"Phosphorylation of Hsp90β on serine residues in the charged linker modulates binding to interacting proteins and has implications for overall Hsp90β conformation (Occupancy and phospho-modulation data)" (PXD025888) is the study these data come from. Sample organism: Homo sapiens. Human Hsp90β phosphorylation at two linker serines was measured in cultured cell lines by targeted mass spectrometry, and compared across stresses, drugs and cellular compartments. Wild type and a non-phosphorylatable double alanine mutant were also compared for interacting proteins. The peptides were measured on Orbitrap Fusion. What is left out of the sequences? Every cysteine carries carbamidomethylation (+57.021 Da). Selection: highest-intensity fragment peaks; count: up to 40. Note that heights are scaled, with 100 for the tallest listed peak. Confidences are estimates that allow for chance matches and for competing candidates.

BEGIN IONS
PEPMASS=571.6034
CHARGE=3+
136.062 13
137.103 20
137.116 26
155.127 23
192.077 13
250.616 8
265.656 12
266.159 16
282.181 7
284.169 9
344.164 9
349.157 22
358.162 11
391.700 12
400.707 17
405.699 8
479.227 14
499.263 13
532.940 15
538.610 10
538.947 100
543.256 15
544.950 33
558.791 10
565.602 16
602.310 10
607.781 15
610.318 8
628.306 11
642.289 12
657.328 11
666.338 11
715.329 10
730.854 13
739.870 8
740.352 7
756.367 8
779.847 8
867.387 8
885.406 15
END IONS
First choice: R[Label:13C(6)15N(4)]R[Label:13C(6)15N(4)]S[Phospho]QSIEQESQEK[Label:13C(6)15N(2)]
Confidence: likely, 75%
Other candidates: R[Label:13C(6)15N(4)]R[Label:13C(6)15N(4)]SQS[Phospho]IEQESQEK[Label:13C(6)15N(2)] (long shot, 20%)
Protein match: Pre-mRNA-splicing factor 38B (PRPF38B, Q5VTL8)
Position in protein: 525-537
Measured neutral mass: 1711.788 Da
What each peak is (first sequence): 155.13 [y1]; 284.17 [y2]; 499.26 [y4]; 756.37 [y6]; 885.41 [y7]; 250.62 [b3++]; 715.33 [b5]; 358.16 [b5++]; 479.23 [b7++]; 543.26 [b8++]; 607.78 [b9++]; 779.85 [b12++]; 137.12 [y1-H2O]; 266.16 [y2-H2O]; 867.39 [y7-H2O]; 265.66 [b4-H3PO4++]; 349.16 [b5-H2O++]; 405.70 [b6-H2O++]; 558.79 [b9-H3PO4++]; 602.31 [b10-H3PO4++]; 642.29 [b10-H2O++]; 666.34 [b11-H3PO4++]; 730.85 [b12-H3PO4++]; 538.95 [parent-H3PO4+++]; 565.60 [parent-H2O+++]